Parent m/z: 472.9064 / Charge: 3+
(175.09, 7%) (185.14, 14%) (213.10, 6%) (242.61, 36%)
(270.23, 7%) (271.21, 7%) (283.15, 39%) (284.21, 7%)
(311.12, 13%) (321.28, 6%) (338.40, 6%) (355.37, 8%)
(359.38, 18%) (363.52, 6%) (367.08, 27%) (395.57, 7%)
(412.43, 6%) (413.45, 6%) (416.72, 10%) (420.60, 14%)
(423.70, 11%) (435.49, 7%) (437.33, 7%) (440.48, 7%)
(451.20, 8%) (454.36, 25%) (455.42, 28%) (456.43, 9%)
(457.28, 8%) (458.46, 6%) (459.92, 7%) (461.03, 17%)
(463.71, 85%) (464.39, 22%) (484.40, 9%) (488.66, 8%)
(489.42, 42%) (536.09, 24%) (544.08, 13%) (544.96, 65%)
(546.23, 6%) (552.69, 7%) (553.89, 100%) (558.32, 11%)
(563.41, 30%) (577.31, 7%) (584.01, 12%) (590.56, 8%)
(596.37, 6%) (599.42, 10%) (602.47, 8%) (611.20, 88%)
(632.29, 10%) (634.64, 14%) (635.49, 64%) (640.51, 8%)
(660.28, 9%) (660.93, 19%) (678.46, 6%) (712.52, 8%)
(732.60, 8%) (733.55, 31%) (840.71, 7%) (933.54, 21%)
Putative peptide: FYEHGALDYK[Label:13C(6)15N(2)]R[Label:13C(6)15N(4)], 99%
Mods: a heavy SILAC label on K10 and a heavy SILAC label on R11
Molecular formula: C53[13C]12H91N11[15N]6O18
Precursor error: +1.5 ppm
Matched intensity: 39%
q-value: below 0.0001
From protein: Penicillin binding protein 2 (pbpB, A0A0H3KCS5)
Location: 118-128
Protein's organism: Staphylococcus aureus
Precursor neutral mass: 1415.697 Da
Residues the ladder does not order: G5-A6
Identified fragments: 553.89 (y9²⁺), 544.96 (y9-H2O²⁺), 635.49 (y10²⁺), 489.42 (y8²⁺), 283.15 (a2), 242.61 (y3²⁺), 933.54 (b8), 420.60 (y7²⁺), 185.14 (y1), 311.12 (b2), 599.42 (y4), 484.40 (y3), 712.52 (y5), 577.31 (b4), 840.71 (y7), 321.28 (y2)

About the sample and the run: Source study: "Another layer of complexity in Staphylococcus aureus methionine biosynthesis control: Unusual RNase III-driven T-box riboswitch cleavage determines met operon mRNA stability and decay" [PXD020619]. Sample origin: Staphylococcus aureus subsp. aureus str. Newman. Proteins were cut into peptides with trypsin. Fragmentation by CID. Fragment tolerance: 0.5 m/z.